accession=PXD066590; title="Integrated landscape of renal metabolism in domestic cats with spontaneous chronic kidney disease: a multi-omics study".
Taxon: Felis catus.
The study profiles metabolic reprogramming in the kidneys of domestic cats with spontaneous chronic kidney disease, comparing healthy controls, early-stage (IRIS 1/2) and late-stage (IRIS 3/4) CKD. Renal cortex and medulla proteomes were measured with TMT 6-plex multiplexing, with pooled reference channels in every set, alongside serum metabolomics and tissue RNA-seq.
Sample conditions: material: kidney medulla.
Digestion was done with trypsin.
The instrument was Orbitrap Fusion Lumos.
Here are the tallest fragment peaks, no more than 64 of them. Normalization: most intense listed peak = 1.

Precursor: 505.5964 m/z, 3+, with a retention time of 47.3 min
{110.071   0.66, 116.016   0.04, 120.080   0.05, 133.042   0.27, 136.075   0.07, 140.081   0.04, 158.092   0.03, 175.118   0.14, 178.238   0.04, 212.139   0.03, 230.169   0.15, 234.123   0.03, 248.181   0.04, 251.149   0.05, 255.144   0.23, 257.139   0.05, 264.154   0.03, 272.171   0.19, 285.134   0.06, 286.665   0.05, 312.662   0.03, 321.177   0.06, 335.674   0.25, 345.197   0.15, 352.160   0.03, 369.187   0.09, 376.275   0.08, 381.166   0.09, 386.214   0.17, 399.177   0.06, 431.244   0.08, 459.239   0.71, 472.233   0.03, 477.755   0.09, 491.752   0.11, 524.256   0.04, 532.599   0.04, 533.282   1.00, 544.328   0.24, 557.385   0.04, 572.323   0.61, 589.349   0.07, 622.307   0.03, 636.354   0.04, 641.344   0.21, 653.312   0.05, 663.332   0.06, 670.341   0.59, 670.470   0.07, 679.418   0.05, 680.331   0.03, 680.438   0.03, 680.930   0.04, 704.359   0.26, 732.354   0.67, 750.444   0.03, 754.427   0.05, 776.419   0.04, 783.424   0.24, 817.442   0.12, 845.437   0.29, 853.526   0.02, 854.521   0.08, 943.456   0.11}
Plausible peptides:
* (tmt)-DNLC(cam)LHFNPR | confident, 99%
Mods: a TMT 6/10/11-plex tag on the N-terminus and carbamidomethylation on C4
Chemical formula: C63[13C]4H104N19[15N]O18S
Calculated monoisotopic mass: 1513.7663 Da
Explained intensity: 82%
Organism: Felis catus
Residues whose order the peaks leave open: none
What each peak is:
mz,ion
533.282,y4
459.239,b2
732.354,b4
110.071,Imm-H
572.323,b3
670.341,y5
845.437,b5
133.042,Imm-C(cam)
704.359,a4
335.674,y5++
783.424,y6
544.328,a3
255.144,y2-NH3
272.171,y2
386.214,y3
345.197,b1
230.169,tag ion
175.118,y1
817.442,a5
943.456,y7
491.752,b6++
369.187,y3-NH3
431.244,a2
399.177,internal-HFN
285.134,internal-HF
120.080,Imm-F
653.312,y5-NH3
251.149,internal-LH
257.139,internal-HF-CO
158.092,y1-NH3
472.233,y7++
622.307,b8++